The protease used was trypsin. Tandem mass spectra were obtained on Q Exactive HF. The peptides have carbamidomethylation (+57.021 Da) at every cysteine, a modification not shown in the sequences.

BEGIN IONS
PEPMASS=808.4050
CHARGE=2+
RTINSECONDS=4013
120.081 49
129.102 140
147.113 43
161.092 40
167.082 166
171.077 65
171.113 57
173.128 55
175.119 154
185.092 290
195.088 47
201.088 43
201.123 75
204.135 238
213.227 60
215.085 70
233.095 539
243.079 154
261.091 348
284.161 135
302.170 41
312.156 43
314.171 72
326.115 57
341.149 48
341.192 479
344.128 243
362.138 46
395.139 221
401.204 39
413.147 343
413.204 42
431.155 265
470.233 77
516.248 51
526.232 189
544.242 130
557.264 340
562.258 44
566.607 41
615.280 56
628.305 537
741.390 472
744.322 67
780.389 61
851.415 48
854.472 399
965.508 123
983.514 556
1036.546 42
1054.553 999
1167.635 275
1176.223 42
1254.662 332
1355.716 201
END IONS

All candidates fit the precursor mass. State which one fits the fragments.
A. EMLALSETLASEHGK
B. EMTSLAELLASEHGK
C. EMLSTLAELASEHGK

Answer: B
Matched b and y ions per candidate: 9 for A, 16 for B and 11 for C.

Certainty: very strong, 99%
Marked peaks:
147.113 → y1
204.135 → y2
341.192 → y3
470.233 → y4
557.264 → y5
628.305 → y6
741.390 → y7
854.472 → y8
983.514 → y9
1054.553 → y10
1167.635 → y11
1254.662 → y12
1355.716 → y13
261.091 → b2
362.138 → b3
562.258 → b5
129.102 → y1-H2O
965.508 → y9-H2O
1036.546 → y10-H2O
243.079 → b2-H2O
344.128 → b3-H2O
431.155 → b4-H2O
544.242 → b5-H2O
615.280 → b6-H2O
744.322 → b7-H2O
233.095 → a2
173.128 → internal SL-CO
195.088 → internal HG
201.088 → internal AE
201.123 → internal SL
284.161 → internal TSL-H2O
302.170 → internal TSL
314.171 → internal LAE
401.204 → internal SLAE